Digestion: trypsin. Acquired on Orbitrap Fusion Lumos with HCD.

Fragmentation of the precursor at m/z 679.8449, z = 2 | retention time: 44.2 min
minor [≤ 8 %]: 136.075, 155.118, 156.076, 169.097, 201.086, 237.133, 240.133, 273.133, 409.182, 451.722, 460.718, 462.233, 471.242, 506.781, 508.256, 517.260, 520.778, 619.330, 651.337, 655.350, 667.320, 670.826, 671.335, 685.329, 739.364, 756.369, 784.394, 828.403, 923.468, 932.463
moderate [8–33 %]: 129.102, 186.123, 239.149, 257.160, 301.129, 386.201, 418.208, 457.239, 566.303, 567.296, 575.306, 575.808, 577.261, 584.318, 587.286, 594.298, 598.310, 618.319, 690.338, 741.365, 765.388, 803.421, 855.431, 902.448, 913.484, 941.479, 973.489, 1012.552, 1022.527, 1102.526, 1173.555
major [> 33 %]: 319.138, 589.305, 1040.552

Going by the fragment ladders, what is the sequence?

For the precursor at m/z 679.8449 in charge state 2+, the neutral mass is 1357.675 Da.

Start at 19.018 (water plus a proton) and follow the y series from the C-terminus:
y2 319.138: +300.120 = perhaps H + Y, or N + W (order unknown)
y3 418.208: +99.070 = V
y5 618.319: +200.111 = perhaps L/I + S, or T + V (order unknown)
y6 765.388: +147.069 = F
y7 902.448: +137.060 = H
y8 973.489: +71.041 = A
y9 1102.526: +129.037 = E
y10 1173.555: +71.029 = A
How far from the last y ion to MH+? 185.13 = perhaps G + K (order unknown)

b series, read from the N-terminus, starting from a proton (1.007):
b2 186.123: +185.116 = perhaps G + K (order unknown)
b3 257.160: +71.037 = A
b4 386.201: +129.041 = E
b5 457.239: +71.038 = A
b6 594.298: +137.059 = H
b7 741.365: +147.067 = F
b8 828.403: +87.038 = S
b9 941.479: +113.076 = L/I
b10 1040.552: +99.073 = V
Gap between the last b ion and the whole peptide (MH+, less water): 300.12 = perhaps H + Y, or N + W (order unknown)

These steps get as far as [185.116 Da]AEAHFSLV[300.120 Da], leaving the gaps open. Each L may be isoleucine.

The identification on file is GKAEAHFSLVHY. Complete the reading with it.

185.116 = GK (calculated 185.116)
300.120 = HY (calculated 300.122)
Calculated mass 1357.678 Da; observed 1357.675 Da.

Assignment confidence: very strong
Peaks accounted for:
mz,ion
319.138,y2
1040.552,b10
589.305,b11^2
902.448,y7
941.479,b9
186.123,b2
594.298,b6
765.388,y6
587.286,y10^2
1173.555,y10
973.489,y8
301.129,y2-18
741.365,b7
618.319,y5
1012.552,a10
457.239,b5
1102.526,y9
257.160,b3
418.208,y3
239.149,b3-18
1022.527,b10-18
386.201,b4
913.484,a9
566.303,a6
671.335,p-17^2
237.133,internal-VH
136.075,imm Y
923.468,b9-18
828.403,b8
451.722,y7^2
462.233,b9-18^2
471.242,b9^2
651.337,y11^2
240.133,b3-17
169.097,b2-17
520.778,b10^2
201.086,internal-AE
409.182,internal-AEAH